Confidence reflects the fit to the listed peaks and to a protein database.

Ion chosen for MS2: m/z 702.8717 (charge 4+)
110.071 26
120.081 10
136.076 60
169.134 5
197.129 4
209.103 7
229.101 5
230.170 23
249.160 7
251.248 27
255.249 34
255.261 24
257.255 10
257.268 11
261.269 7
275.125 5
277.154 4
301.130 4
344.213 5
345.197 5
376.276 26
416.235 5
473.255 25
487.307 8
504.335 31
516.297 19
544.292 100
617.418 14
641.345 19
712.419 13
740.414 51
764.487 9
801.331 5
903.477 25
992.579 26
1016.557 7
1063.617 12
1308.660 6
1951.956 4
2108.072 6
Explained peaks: 110.07 -> imm H | 120.08 -> imm F | 136.08 -> imm Y | 169.13 -> int PV-CO | 197.13 -> int PV | 209.10 -> int HA | 229.10 -> int PM | 230.17 -> tag ion | 249.16 -> int YL-CO | 275.13 -> int HH | 277.15 -> int YL | 301.13 -> int YH | 345.20 -> b1 | 376.28 -> y1 | 416.24 -> b2 | 473.26 -> b3 | 487.31 -> y2-NH3 | 504.34 -> y2 | 516.30 -> a4 | 544.29 -> b4 | 617.42 -> y3 | 641.35 -> b5 | 712.42 -> a6 | 740.41 -> b6 | 764.49 -> y4 | 903.48 -> b7 | 992.58 -> y6 | 1016.56 -> b8 | 1063.62 -> y7 | 1308.66 -> b10
Proposed peptide: [TMT6plex]-DAGAPVYLYEYHHAPMFLQK[TMT6plex] (near certain, 99%)
Mods: a TMT 6/10/11-plex tag on the N-terminus and a TMT 6/10/11-plex tag on K20
Calculated mass: 2807.4511 Da
Share of listed intensity explained: 81%
Bond coverage: 15 of 19
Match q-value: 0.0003
Organism: Cyprinodon variegatus
Residues whose order the peaks leave open: Y9-E10, Y11-H13, P15-M16

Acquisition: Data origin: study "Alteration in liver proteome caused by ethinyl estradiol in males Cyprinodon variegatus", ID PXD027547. The sample is from Cyprinodon variegatus. Protease used: trypsin. The measurements were made on LTQ Orbitrap Elite.